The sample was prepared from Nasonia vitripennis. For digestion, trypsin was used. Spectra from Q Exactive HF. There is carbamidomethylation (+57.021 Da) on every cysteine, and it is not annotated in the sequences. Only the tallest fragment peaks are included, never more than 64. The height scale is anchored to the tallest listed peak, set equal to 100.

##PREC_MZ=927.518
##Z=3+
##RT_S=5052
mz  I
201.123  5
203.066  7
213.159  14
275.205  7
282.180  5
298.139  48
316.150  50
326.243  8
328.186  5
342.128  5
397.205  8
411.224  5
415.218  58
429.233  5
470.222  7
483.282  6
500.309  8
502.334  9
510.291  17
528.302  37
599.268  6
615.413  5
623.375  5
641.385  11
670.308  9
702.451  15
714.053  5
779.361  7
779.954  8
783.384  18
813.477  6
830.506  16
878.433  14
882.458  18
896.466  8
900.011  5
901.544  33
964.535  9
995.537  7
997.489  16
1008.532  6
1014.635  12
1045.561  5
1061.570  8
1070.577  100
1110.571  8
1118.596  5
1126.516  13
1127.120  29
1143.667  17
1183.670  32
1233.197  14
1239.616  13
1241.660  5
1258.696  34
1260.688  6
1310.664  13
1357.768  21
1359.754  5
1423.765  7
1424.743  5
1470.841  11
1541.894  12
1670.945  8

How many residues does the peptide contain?
It has 25 residues.

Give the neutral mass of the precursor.
Neutral mass = 3 × (m/z − 1.00728) = 2779.532 Da.

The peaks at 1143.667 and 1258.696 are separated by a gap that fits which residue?
Observed difference: 115.029. Matching residue: aspartate (D). Residue mass: 115.027.

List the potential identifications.
DSIVLLPDEKEALVDELAQSLNLKK [0.99]

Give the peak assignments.
int(SI) (201.123); b2 (203.066); int(IV) (213.159); y2 (275.205); b3-18 (298.139); b3 (316.150); int(IVL) (326.243); int(LVD) (328.186); int(PDE) (342.128); b4-18 (397.205); b4 (415.218); int(PDEK) (470.222); a5 (500.309); y4 (502.334); b5-18 (510.291); b5 (528.302); int(PDEKE) (599.268); y5 (615.413); b6-18 (623.375); b6 (641.385); y6 (702.451); y7-17 (813.477); y7 (830.506); y16^2 (900.011); y8 (901.544); y17^2 (964.535); y9 (1014.635); y19-18^2 (1061.570); y19^2 (1070.577); y20-17^2 (1118.596); y20^2 (1127.120); y10 (1143.667); y21^2 (1183.670); y22^2 (1233.197); y11-17 (1241.660); y11 (1258.696); b12 (1310.664); y12 (1357.768); b13 (1423.765); y13 (1470.841); y14 (1541.894); y15 (1670.945)

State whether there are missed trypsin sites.
Yes; the enzyme missed 2, after K10 and K24.

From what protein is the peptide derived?
Nuclear protein localization protein 4 homolog (A0A7M7TDU7), residues 307 to 331 (not unique: other genes encoding it, 2).

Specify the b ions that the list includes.
b2, b3, b4, b5, b6, b12 and b13.